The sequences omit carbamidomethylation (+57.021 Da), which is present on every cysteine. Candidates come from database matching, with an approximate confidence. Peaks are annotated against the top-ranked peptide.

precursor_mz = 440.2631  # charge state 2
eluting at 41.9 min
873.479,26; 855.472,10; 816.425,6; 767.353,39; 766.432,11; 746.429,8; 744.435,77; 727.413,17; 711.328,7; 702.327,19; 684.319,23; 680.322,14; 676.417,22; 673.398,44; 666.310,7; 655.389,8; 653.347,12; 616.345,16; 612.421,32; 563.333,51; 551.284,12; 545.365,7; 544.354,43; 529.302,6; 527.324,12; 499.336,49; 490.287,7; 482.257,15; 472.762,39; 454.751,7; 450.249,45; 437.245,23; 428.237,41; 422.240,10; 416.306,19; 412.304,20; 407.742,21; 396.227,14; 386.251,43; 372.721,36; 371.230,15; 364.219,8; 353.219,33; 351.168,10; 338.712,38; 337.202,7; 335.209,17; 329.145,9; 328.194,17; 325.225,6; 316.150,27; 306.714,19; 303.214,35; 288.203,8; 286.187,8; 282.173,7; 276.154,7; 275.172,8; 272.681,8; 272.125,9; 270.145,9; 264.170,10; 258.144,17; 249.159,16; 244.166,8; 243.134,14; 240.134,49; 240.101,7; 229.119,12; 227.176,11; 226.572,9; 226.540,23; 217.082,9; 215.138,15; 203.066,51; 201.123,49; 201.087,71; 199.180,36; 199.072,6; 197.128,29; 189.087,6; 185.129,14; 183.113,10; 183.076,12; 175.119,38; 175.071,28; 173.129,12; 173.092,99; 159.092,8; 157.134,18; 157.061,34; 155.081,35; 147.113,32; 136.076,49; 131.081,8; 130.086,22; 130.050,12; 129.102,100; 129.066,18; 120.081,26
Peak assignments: 129.10 (y1-H2O+), 130.09 (y1-NH3+), 136.08 (immonium Y), 147.11 (y1+), 199.18 (a2+), 227.18 (b2+), 258.14 (y2-H2O+), 276.15 (y2+), 371.23 (y3-H2O+), 490.29 (y4+), 653.35 (y5+), 766.43 (y6+)
Best match: ILYTIEK - 75%
Precursor neutral mass: 878.512 Da

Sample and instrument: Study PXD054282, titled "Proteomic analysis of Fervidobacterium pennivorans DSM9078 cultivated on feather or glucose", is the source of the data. Sample species: Fervidobacterium pennivorans DSM 9078. The digestion used trypsin. What were the spectra measured on? Orbitrap Exploris 480.